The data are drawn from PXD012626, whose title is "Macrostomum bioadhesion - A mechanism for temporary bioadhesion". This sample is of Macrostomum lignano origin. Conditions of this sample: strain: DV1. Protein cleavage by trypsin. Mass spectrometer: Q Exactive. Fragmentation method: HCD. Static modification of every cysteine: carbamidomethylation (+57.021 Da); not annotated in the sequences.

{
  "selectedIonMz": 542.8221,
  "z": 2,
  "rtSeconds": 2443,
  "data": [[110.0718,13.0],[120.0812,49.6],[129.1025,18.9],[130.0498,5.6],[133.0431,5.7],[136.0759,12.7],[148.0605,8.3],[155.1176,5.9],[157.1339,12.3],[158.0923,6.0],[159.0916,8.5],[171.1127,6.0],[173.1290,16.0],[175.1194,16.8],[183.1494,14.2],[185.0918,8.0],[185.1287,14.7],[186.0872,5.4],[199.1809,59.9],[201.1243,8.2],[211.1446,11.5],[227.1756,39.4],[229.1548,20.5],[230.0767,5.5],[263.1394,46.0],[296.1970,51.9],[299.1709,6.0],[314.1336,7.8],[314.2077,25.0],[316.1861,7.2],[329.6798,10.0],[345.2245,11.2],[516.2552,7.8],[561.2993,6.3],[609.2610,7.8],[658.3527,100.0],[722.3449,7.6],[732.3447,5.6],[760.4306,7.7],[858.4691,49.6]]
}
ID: LLSIPSELGR
Posterior probability: 0.99
Molecular formula: C48H85N13O15
Precursor error: +0.8 ppm
Share of listed intensity explained: 61%
Bonds covered: 6 of 9
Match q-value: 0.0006
Stretches of unproven order: S6-E7, L8-G9
Matched peaks:
y1	175.1194
y3	345.2245
y5	561.2993
y6	658.3527
y6++	329.6798
y8	858.4691
b2	227.1756
b3	314.2077
y1-NH3	158.0923
b3-H2O	296.1970
a2	199.1809
int. LG	171.1127
int. LS-CO	173.1290
int. IP-CO	183.1494
int. PS	185.0918
int. LS	201.1243
int. IP	211.1446
int. PSE	314.1336